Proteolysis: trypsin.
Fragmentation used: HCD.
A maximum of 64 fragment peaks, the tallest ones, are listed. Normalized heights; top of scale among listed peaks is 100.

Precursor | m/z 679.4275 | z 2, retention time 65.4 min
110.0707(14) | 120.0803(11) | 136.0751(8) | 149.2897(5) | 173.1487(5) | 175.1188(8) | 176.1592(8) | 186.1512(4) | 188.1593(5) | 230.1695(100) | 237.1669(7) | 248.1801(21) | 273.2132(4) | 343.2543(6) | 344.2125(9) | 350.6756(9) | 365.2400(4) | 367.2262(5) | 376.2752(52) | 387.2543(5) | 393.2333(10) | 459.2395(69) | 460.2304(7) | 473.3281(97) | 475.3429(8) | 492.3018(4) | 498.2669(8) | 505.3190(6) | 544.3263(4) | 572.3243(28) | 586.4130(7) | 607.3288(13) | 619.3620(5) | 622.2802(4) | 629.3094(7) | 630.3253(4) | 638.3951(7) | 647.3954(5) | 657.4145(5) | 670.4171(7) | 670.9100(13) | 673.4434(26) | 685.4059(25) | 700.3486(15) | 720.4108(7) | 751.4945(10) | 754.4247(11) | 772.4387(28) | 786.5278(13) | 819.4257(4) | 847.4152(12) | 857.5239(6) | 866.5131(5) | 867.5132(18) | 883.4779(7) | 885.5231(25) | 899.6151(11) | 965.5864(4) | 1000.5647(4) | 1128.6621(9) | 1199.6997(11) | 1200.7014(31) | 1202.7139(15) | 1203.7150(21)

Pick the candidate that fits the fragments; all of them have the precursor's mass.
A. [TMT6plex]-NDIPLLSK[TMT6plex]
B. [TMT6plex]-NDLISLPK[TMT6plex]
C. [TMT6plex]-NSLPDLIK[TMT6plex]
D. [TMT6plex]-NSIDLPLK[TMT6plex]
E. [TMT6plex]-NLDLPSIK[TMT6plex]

Option B, [TMT6plex]-NDLISLPK[TMT6plex]. Ion types: b and y; matched: 6 for A, 12 for B, 3 for C, 5 for D and 6 for E.

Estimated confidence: 0.99
What each peak is:
376.2752 y1
473.3281 y2
586.4130 y3
673.4434 y4
786.5278 y5
899.6151 y6
344.2125 b1
459.2395 b2
572.3243 b3
685.4059 b4
772.4387 b5
885.5231 b6
754.4247 b5-H2O
867.5132 b6-H2O
544.3263 a3
657.4145 a4
857.5239 a6
670.4171 p-H2O++
670.9100 p-NH3++
230.1695 whole tag